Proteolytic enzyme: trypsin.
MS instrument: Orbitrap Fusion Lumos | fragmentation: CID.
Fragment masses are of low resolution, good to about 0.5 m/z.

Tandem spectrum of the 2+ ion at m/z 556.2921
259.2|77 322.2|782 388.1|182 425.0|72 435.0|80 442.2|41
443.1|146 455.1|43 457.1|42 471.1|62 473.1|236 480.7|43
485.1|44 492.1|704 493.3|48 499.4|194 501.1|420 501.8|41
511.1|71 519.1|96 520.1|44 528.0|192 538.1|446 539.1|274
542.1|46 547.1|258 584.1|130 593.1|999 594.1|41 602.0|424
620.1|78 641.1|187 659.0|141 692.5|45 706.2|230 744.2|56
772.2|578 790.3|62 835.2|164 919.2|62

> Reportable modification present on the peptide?
None.

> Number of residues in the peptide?
Residues: 9.

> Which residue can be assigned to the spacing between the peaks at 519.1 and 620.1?
The gap amounts to 101.0; the matching residue is threonine (T) at residue mass 101.0.

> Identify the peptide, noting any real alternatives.
1. EFEITGIFR (0.99)

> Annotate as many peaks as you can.
322.2 y2; 388.1 b3-H2O; 435.0 y3; 492.1 y4; 501.1 b4-H2O; 519.1 b4; 520.1 b4+i; 547.1 prec-H2O²⁺; 593.1 y5; 594.1 y5+i; 602.0 b5-H2O; 620.1 b5; 706.2 y6; 772.2 b7-H2O; 790.3 b7; 835.2 y7; 919.2 b8-H2O